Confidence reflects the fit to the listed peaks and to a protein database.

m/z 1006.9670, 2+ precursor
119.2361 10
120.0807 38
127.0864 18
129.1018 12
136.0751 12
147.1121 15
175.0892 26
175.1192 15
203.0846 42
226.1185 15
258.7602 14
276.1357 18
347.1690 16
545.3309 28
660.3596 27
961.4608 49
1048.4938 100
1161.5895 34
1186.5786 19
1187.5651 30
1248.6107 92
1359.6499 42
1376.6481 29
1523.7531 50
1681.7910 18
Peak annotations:
ion	m/z
y1	147.1121
y5	545.3309
y6	660.3596
y8	961.4608
y9	1048.4938
y10	1161.5895
y11	1248.6107
y12	1376.6481
y13	1523.7531
y15	1681.7910
b2	203.0846
y1-H2O	129.1018
y12-NH3	1359.6499
a2	175.0892
internal FQ	276.1357
internal AFQ	347.1690
immonium F	120.0807
Sequences that fit:
  AMESAFQSLSWDDADVLK, 0.99
Modified residues: none; Theoretical neutral mass: 2011.9197 Da; Precursor error: -0.1 ppm; Protein's organism: Toxoplasma gondii; Residues the ladder does not order: A1-M2, S4-A5, W11-D12, A14-L17

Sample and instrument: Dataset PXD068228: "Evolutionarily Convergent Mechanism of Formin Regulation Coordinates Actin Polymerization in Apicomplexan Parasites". Sample origin: Toxoplasma gondii ME49. The sample was digested using trypsin. Instrument of acquisition: Orbitrap Eclipse.